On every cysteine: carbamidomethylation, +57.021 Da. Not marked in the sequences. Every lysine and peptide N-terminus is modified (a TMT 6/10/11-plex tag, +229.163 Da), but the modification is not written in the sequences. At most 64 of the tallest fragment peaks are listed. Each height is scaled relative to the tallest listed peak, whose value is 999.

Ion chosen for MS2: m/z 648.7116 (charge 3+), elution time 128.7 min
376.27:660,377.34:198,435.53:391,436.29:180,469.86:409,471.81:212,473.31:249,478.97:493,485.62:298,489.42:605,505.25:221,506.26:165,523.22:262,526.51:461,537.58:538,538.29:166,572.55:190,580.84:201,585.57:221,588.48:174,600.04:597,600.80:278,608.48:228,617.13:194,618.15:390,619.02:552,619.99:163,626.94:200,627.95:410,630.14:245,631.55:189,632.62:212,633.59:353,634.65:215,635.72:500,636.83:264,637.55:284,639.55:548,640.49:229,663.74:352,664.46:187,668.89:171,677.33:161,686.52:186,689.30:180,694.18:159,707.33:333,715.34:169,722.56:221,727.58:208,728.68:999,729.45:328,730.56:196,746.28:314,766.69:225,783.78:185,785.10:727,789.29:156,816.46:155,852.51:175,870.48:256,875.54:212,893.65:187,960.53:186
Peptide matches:
1) ELLHFSIEQEIK, confident
PTMs: only the fixed ones; Formula: C84[13C]8H148N18[15N]2O25; Calculated mass: 1943.1134 Da; Cleavages seen: 7 of 11; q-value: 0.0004; Organism: Homo sapiens; Measured neutral mass: 1943.113 Da
Fragment assignments:
mz,ion
728.68,b_10++
785.10,b_11++
376.27,y_1+
489.42,y_2+
600.04,b_8++
478.97,b_6++
435.53,b_5++
618.15,y_3+
663.74,b_9++
746.28,y_4+
875.54,y_5+
377.34,y_1+ iso1
538.29,y_7++

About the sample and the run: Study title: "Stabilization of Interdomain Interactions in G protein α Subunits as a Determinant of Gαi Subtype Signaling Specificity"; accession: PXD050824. Biological source: Homo sapiens. The protein sample was treated with trypsin for digestion. Note that the data were acquired on Orbitrap Fusion with CID fragmentation. Fragment m/z values are accurate only to about 0.5.